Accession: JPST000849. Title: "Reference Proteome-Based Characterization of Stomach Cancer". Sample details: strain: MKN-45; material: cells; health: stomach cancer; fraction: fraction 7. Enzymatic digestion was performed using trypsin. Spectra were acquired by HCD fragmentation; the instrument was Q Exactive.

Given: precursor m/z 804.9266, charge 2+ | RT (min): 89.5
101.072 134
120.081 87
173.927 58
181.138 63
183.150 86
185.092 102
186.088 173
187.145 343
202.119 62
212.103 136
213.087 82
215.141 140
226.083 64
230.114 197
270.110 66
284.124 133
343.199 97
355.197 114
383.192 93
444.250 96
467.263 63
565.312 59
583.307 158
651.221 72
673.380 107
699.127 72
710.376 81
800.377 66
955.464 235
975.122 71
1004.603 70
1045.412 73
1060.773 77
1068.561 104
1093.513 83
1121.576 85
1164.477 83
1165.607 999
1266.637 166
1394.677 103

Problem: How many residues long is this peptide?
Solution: 14 amino acid residues.

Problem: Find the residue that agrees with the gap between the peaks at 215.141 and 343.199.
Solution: Taking the difference yields 128.058, in agreement with glutamine (Q), residue mass 128.059.

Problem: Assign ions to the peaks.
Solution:
- imm Q, 101.07
- y1, 181.14
- a2, 187.15
- QT-CO internal, 202.12
- QT-H2O internal, 212.10
- b2, 215.14
- QT internal, 230.11
- b3, 343.20
- PIGS internal, 355.20
- b4, 444.25
- y10++, 583.31
- y5, 710.38
- y8, 955.46
- y9, 1068.56
- y10, 1165.61
- y11, 1266.64

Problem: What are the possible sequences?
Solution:
1. TIQTPIGSTWNTQR[+6.0201]: near certain, 99%

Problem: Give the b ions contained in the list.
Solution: b2, b3 and b4.